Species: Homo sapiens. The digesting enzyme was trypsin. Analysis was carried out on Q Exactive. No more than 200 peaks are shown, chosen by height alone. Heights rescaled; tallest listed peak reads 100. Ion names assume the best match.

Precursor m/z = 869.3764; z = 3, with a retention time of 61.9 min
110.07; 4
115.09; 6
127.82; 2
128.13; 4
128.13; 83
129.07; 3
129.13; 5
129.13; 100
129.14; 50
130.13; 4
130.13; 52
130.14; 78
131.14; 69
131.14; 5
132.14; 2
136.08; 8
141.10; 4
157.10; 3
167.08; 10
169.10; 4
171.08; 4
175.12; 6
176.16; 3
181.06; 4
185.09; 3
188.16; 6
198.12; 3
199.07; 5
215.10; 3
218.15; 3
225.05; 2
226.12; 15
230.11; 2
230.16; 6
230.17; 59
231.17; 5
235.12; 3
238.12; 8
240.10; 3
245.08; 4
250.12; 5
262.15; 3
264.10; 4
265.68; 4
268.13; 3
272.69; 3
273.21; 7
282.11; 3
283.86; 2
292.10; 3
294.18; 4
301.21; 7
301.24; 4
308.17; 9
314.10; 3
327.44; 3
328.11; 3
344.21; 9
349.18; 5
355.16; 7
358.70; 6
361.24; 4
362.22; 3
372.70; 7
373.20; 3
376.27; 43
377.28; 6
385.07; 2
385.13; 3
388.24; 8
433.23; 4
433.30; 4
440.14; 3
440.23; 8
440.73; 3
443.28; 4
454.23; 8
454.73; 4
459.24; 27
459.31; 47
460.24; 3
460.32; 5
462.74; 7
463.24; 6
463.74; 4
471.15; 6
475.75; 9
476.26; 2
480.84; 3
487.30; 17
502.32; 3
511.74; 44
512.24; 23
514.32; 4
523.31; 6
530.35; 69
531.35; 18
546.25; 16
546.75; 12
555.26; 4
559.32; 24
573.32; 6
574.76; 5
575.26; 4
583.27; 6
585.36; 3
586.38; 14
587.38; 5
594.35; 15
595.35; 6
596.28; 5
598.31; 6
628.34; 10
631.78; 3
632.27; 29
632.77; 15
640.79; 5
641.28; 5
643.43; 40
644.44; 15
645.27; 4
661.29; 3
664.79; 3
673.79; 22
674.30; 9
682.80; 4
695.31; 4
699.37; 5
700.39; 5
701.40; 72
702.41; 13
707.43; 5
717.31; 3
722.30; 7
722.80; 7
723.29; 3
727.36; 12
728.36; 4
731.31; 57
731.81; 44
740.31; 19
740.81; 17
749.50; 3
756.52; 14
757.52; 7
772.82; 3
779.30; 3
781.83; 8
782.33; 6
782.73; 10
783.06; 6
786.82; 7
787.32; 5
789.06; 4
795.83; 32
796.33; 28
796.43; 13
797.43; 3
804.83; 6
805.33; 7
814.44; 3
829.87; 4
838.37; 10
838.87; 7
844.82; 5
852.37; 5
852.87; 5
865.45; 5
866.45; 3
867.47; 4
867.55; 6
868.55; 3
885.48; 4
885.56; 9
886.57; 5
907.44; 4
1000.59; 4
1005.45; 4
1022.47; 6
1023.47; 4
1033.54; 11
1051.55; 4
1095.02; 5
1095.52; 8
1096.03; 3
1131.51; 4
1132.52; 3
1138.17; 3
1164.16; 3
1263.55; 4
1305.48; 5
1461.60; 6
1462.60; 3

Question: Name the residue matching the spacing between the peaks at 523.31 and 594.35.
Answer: A residue mass of 71.04, that of alanine (A), matches the observed gap of 71.04.

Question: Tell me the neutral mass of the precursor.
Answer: 2605.107 Da, calculated as (m/z − 1.00728) × 3.

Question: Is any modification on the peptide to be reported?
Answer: Yes. Modification list: a TMT 6/10/11-plex tag on the N-terminus, phosphorylation on S7, phosphorylation on T10, oxidation on M16 and a TMT 6/10/11-plex tag on K17.

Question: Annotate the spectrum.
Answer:
376.27,y1 +K[TMT6plex]
523.31,y2 +M[Oxidation]
594.35,y3 +A
707.43,y4 +I
344.21,b1 +[TMT6plex]-N
459.24,b2 +D
308.17,b3++ +R
372.70,b4++ +E
907.44,b5 +Y
454.23,b5++
1022.47,b6 +D
511.74,b6++
459.31,y2-CH4SO
530.35,y3-CH4SO
643.43,y4-CH4SO
756.52,y5-CH4SO
885.56,y6-CH4SO
1000.59,y7-CH4SO
598.31,b3-NH3
727.36,b4-NH3
1005.45,b6-NH3
546.25,b7-H3PO4++
574.76,b8-H3PO4++
1263.55,b9-H3PO4
632.27,b9-H3PO4++
844.82,b12-H3PO4++
136.08,immonium Y
230.17,tag ion
128.13,reporter ion
128.13,reporter ion
129.13,reporter ion
129.13,reporter ion
129.14,reporter ion
130.13,reporter ion
130.13,reporter ion
130.14,reporter ion
131.14,reporter ion
131.14,reporter ion
132.14,reporter ion 13C
231.17,tag ion 13C
373.20,b4++ 13C
377.28,y1 13C
454.73,b5++ 13C
460.24,b2 13C
460.32,y2-CH4SO 13C
512.24,b6++ 13C
531.35,y3-CH4SO 13C
546.75,b7-H3PO4++ 13C
575.26,b8-H3PO4++ 13C
595.35,y3 13C
632.77,b9-H3PO4++ 13C
644.44,y4-CH4SO 13C
728.36,b4-NH3 13C
757.52,y5-CH4SO 13C
886.57,y6-CH4SO 13C
1023.47,b6 13C

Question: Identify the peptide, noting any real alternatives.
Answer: [TMT6plex]-NDREYDS[Phospho]GDT[Phospho]DEIIAM[Oxidation]K[TMT6plex]
Estimated confidence: confident
Alternatives: none found

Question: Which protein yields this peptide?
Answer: Nucleolar protein 8 (NOL8, Q76FK4), residues 372 to 388.

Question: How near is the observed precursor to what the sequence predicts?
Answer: The m/z calculates to 869.3760, so the error is +0.5 ppm.

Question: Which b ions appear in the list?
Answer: b1, b2, b3, b4, b5 and b6.

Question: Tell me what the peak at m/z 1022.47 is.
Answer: The peak at m/z 1022.47 belongs to b6, i.e. the first 6 residues (NDREYD), charge 1+.